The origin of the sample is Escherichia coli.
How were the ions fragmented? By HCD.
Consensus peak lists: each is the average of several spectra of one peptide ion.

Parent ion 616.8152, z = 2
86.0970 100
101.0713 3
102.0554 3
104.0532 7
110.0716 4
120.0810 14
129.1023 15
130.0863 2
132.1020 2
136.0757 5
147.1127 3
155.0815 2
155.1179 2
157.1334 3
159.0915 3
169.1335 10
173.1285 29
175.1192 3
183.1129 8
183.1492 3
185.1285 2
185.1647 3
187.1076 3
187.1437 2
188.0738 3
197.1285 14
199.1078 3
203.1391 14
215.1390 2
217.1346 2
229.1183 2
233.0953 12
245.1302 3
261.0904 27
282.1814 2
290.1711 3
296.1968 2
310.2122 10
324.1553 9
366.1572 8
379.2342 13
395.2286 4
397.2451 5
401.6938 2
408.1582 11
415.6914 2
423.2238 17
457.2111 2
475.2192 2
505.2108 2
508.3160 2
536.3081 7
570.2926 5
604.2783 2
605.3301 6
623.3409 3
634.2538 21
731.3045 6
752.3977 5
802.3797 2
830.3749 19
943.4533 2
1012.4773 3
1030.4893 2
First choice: MEFPEPVISIA
ID confidence: confident
Lower-ranked matches: none close
Mods: none | Explained intensity: 67% | Bonds covered: 8 of 10
Fragment annotation:
86.0970 → Imm-L/I
261.0904 → b2
634.2538 → b5
830.3749 → b7
423.2238 → int. PEPV
120.0810 → Imm-F
197.1285 → int. PV
203.1391 → y2
233.0953 → a2
408.1582 → b3
169.1335 → int. PV-CO
310.2122 → int. PVI
324.1553 → int. PEP
104.0532 → Imm-M
536.3081 → int. PEPVI
731.3045 → b6
397.2451 → int. PVIS
623.3409 → int. PEPVIS
1012.4773 → b9-H2O
245.1302 → int. FP
102.0554 → Imm-E
290.1711 → y3
185.1285 → y2-H2O
943.4533 → b8
1030.4893 → b9
505.2108 → b4
802.3797 → a7
217.1346 → int. FP-CO